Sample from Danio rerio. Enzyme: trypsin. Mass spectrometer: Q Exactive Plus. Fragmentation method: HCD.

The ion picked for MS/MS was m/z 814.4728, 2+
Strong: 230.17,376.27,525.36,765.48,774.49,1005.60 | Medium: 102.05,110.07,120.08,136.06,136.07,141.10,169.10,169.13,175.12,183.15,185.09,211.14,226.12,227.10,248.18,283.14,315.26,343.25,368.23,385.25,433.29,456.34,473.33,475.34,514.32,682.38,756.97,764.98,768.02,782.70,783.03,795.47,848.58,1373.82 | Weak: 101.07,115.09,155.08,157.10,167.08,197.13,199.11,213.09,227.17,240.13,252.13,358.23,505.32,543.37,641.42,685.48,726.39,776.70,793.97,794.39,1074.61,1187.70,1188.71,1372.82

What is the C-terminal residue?
Arginine, symbol R.

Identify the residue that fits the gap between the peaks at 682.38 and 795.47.
The two peaks differ by 113.09; this matches leucine or isoleucine (L/I), residue mass 113.08.

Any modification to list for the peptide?
Yes, list a TMT 6/10/11-plex tag on the N-terminus and phosphorylation on S3.

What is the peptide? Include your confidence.
[TMT6plex]-LLS[Phospho]PLLPAEPIR (0.99)

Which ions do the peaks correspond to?
ion	m/z
imm E	102.05
y1	175.12
cleaved tag	230.17
a1	315.26
b1	343.25
y3-NH3	368.23
y3	385.25
b2	456.34
b3-H3PO4	525.36
y6	682.38
precursor-H3PO4++	765.48
y7	795.47
b6-H3PO4	848.58
y9	1005.60
y11-H3PO4	1187.70
y11-H3PO4 M+1	1188.71

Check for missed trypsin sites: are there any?
Missed sites: 0.

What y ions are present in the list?
y1, y3, y6, y7 and y9.

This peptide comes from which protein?
Uncharacterized protein znf526 (znf526, A0AA70RF73), residues 231 to 242.

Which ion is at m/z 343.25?
m/z 343.25 represents b1, namely the first residue (L), charge 1+.